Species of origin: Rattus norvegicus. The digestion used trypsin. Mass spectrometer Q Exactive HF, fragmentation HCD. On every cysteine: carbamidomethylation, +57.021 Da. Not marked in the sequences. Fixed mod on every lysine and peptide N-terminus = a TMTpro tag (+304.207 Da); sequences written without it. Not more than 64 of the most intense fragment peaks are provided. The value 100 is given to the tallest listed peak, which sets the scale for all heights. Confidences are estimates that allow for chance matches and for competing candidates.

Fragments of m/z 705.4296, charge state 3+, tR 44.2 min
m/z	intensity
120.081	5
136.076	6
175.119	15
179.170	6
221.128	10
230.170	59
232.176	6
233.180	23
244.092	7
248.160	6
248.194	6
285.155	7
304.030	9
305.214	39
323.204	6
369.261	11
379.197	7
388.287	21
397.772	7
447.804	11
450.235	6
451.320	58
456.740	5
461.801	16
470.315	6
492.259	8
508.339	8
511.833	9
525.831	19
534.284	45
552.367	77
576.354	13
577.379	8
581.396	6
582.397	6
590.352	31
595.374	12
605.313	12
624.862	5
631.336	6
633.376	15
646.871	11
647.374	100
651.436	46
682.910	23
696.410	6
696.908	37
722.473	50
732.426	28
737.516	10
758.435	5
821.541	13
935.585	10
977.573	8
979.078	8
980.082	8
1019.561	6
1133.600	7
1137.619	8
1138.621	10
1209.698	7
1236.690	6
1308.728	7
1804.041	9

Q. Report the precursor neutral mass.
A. A neutral mass of 2113.267 Da follows from (m/z − 1.00728) × 3.

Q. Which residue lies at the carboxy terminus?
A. K, lysine.

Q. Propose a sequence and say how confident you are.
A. KGQQENVAVTK (confident, 99%)

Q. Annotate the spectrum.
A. 244.092 internal-EN; 285.155 internal-NVA; 305.214 tag ion; 369.261 b1^2; 397.772 b2^2; 451.320 y1; 461.801 b3^2; 525.831 b4^2; 552.367 y2; 590.352 b5^2; 647.374 b6^2; 651.436 y3; 696.908 b7^2; 722.473 y4; 732.426 b8^2; 737.516 b1; 821.541 y5; 935.585 y6

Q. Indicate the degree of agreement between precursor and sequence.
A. Theoretical m/z 705.4298; mass error -0.3 ppm.

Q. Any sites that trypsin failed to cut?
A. The number of missed sites is 1: after K1.